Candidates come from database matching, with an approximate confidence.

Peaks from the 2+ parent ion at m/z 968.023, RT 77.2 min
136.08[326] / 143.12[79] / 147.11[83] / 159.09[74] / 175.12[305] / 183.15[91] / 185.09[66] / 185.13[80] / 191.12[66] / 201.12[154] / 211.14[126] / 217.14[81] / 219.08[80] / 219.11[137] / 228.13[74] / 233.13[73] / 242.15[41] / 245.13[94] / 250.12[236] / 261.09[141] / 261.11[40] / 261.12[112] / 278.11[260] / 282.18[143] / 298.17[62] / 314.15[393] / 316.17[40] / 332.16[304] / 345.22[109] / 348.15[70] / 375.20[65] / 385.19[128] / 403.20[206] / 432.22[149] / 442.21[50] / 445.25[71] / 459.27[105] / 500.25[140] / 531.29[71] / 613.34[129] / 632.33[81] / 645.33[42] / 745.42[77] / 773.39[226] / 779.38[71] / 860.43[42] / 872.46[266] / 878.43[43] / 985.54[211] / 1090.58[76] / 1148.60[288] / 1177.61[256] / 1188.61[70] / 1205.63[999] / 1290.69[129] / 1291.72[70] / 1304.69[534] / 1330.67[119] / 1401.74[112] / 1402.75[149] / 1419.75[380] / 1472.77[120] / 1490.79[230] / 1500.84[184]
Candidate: ISM(ox)LAVVGYLVQE(cam)NGIR (confidence 75%)
Observed mass: 1934.031 Da
Fragment matches:
immonium Y: 136.08
y1: 175.12
int LA: 185.13
b2: 201.12
int VQ: 228.13
int M(ox)LA: 332.16
y3: 345.22
b3: 348.15
y4: 459.27
b6-H2O: 613.34
y5: 645.33
y6: 773.39
y7: 872.46
y8: 985.54
y9: 1148.60
y10: 1205.63
y11: 1304.69

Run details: The biological source of the sample is Phaeodactylum tricornutum. Sample conditions: material: cells. Proteins were subjected to digestion with trypsin. Mass spectrometer used: Q Exactive Plus.